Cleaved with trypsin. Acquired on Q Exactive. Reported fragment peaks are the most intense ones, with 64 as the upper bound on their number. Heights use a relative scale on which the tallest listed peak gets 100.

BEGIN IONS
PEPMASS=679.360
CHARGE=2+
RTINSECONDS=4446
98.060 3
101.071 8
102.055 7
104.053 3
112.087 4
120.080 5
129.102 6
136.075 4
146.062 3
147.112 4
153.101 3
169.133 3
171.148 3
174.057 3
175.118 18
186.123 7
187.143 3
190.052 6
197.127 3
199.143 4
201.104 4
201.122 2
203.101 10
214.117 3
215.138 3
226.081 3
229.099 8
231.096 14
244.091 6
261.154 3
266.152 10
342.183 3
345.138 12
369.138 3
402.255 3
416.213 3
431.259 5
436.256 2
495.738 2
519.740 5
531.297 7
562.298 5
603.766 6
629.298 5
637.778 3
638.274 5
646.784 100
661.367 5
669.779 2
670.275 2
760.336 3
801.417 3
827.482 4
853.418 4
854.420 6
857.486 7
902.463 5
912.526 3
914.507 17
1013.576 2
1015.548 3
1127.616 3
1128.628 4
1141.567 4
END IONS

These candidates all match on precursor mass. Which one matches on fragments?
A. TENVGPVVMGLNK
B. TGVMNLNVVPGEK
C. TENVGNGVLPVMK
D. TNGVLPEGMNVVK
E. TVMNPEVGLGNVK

A (TENVGPVVMGLNK).

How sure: confident
Identified fragments: 147.112 y1 +K, 261.154 y2 +N, 431.259 y4 +GL, 562.298 y5 +M, 661.367 y6 +V, 857.486 y8 +PV, 914.507 y9 +G, 1013.576 y10 +V, 1127.616 y11 +N, 231.096 b2 +TE, 345.138 b3 +N, 129.102 y1-H2O, 203.101 a2, 102.055 imm(E), 104.053 imm(M), 1128.628 y11 13C